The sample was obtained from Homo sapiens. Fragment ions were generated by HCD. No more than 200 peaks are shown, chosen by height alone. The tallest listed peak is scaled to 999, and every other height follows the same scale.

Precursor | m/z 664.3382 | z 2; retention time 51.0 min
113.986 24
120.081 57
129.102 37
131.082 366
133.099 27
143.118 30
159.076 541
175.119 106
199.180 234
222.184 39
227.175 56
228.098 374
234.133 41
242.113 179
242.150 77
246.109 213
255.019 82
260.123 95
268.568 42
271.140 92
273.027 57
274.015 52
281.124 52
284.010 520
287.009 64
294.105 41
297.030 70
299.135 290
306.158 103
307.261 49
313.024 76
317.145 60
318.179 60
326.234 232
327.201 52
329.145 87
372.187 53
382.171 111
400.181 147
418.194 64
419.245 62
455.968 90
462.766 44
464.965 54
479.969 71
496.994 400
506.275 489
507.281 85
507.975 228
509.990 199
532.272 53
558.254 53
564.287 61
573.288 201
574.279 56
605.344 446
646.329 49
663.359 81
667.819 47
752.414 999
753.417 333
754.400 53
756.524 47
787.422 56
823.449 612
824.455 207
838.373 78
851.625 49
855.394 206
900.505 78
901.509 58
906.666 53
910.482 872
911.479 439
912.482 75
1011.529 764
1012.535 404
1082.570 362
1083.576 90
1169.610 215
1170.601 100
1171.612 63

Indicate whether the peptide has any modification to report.
No modifications to list.

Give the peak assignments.
752.414 (y6) | 910.482 (y8) | 1011.529 (y9) | 823.449 (y7) | 159.076 (b2) | 506.275 (y4) | 605.344 (y5) | 911.479 (y8 M+1) | 1012.535 (y9 M+1) | 228.098 (b3-H2O) | 131.082 (a2) | 1082.570 (y10) | 753.417 (y6 M+1) | 299.135 (b4-H2O) | 246.109 (b3) | 824.455 (y7 M+1) | 242.113 (int SAT-H2O) | 400.181 (b5-H2O) | 175.119 (y1) | 306.158 (y2) | 260.123 (int SAT) | 1083.576 (y10 M+1) | 507.281 (y4 M+1) | 912.482 (y8 M+2) | 418.194 (b5) | 419.245 (y3) | 318.179 (int AFV) | 317.145 (b4) | 120.081 (immonium F) | 558.254 (b7-H2O)

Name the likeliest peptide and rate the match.
  SASATSAFVSIMR (99%)

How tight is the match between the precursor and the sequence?
The expected m/z is 664.3374, making the error +1.3 ppm.

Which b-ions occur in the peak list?
b2, b3, b4 and b5.

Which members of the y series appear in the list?
y1, y2, y3, y4, y5, y6, y7, y8, y9 and y10.